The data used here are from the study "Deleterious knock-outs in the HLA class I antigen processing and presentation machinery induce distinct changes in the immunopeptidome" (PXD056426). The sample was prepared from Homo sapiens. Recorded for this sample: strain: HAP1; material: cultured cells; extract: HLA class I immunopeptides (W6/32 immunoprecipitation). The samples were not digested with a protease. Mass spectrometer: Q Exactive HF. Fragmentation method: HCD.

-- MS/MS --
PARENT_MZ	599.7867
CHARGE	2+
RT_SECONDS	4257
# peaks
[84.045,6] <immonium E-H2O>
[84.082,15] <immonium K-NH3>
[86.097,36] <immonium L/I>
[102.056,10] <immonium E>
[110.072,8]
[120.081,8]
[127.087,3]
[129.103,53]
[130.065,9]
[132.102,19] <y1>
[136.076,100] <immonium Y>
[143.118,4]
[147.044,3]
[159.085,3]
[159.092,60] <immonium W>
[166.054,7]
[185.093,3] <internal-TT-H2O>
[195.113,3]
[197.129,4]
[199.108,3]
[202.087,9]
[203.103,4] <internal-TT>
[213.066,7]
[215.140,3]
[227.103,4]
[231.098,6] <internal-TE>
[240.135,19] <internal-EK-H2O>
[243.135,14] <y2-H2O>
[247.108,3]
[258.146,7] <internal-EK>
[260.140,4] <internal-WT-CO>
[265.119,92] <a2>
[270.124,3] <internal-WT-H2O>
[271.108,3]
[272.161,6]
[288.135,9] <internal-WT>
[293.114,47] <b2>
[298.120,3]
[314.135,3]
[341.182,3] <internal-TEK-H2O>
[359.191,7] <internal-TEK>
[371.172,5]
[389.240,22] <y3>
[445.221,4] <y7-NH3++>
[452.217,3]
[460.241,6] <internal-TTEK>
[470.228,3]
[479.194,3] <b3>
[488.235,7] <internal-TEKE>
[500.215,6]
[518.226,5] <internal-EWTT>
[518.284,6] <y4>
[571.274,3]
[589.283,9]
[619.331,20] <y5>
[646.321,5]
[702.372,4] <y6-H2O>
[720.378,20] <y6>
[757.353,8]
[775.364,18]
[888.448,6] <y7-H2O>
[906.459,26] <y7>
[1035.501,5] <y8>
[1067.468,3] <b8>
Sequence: YEWTTEKEL
Conf.: 0.99
Modifications: none; Formula: C55H79N11O19; Theoretical neutral mass: 1197.5554 Da; Intensity explained: 74%; Backbone bonds with an ion: 7 of 8; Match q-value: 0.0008; Protein match: DNA damage-binding protein 1 (DDB1, Q16531); Residues: 891-899; Taxon: Homo sapiens; Precursor neutral mass: 1197.559 Da